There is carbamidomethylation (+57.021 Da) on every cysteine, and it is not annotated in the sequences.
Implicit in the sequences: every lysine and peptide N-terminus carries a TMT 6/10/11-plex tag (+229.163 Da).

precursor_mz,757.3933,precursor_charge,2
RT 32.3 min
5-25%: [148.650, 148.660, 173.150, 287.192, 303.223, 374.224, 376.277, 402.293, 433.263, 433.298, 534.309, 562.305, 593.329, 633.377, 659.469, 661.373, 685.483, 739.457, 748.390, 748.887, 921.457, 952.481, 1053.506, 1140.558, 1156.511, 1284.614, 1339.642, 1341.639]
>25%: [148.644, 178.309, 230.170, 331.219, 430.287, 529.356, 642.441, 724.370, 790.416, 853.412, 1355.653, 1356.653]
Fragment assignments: 376.277 y1; 433.298 y2; 593.329 y3; 724.370 y4; 853.412 y5; 952.481 y6; 1140.558 y8; 287.192 b1; 374.224 b2; 562.305 b4; 661.373 b5; 790.416 b6; 921.457 b7; 433.263 a3; 534.309 a4; 633.377 a5; 748.390 prec-H2O^2+; 230.170 cleaved tag; 748.887 prec-H2O^2+ isotope
Matches:
#1 GSSTVEMCGK (confidence 99%)
Error: +2.5 ppm | Backbone bonds with an ion: 8 of 9 | Precursor neutral mass: 1512.772 Da | Order not fixed by the main ion series: S3-T4

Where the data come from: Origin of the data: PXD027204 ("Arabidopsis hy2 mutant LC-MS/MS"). The sample analysed here came from Arabidopsis thaliana. For digestion, trypsin was used. MS2 spectra: HCD, acquired on Orbitrap Fusion Lumos.